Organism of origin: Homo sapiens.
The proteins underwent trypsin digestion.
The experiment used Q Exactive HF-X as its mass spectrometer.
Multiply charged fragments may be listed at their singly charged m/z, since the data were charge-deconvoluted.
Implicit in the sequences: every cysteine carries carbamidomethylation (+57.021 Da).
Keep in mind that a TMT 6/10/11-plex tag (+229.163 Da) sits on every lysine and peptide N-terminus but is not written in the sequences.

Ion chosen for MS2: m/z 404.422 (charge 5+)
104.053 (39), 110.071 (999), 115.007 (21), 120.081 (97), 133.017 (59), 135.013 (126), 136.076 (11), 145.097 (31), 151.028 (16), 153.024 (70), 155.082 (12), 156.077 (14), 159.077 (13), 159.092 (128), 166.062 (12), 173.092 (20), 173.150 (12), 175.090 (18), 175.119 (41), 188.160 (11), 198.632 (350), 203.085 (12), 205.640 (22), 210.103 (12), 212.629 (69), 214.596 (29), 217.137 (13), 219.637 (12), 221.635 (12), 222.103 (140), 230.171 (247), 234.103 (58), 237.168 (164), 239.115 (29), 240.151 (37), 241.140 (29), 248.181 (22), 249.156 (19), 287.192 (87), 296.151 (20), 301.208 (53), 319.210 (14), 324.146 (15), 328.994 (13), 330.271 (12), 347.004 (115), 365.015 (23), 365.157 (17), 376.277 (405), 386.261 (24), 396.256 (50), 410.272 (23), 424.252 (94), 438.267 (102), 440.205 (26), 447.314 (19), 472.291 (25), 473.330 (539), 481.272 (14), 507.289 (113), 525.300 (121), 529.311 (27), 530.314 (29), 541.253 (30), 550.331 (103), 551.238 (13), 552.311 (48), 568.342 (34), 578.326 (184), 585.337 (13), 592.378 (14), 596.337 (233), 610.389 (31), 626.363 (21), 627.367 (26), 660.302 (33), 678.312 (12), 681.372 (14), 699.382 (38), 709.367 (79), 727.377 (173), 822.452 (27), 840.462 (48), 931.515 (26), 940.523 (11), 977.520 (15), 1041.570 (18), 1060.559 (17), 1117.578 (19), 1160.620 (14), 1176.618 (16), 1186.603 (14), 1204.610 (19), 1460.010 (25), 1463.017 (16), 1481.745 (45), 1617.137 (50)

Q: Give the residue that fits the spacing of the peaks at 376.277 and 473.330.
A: gap=97.053; residue=proline (P); residue mass=97.053

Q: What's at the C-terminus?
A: Lysine, symbol K.

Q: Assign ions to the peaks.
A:
* 104.053 = imm(M)
* 110.071 = imm(H)
* 145.097 = int TA-28
* 155.082 = int TA-18
* 159.077 = int TG
* 159.092 = imm(W)
* 173.092 = int TA
* 175.090 = int AM-28
* 203.085 = int AM
* 212.629 = b2^2+
* 230.171 = cleaved tag
* 237.168 = y2^2+
* 239.115 = int HT
* 287.192 = b1
* 296.151 = int WH-28
* 324.146 = int WH
* 376.277 = y1
* 396.256 = a2
* 424.252 = b2
* 473.330 = y2
* 507.289 = b3-18
* 525.300 = b3
* 568.342 = a4
* 578.326 = b4-18
* 592.378 = y3-18
* 596.337 = b4
* 610.389 = y3
* 699.382 = a5
* 709.367 = b5-18
* 727.377 = b5
* 822.452 = b6-18
* 840.462 = b6
* 940.523 = y6
* 977.520 = b7
* 1041.570 = y7
* 1060.559 = b8-18
* 1117.578 = b9-18
* 1160.620 = y8-18
* 1204.610 = b10-18

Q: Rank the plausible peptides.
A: GHTAMLHTGSWHPK - 0.99

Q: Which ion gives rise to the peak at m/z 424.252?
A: m/z 424.252 represents b2, namely the first 2 residues (GH), charge 1+.

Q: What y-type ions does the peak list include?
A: y1, y2, y3, y6 and y7.

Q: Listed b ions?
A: b1, b2, b3, b4, b5, b6 and b7.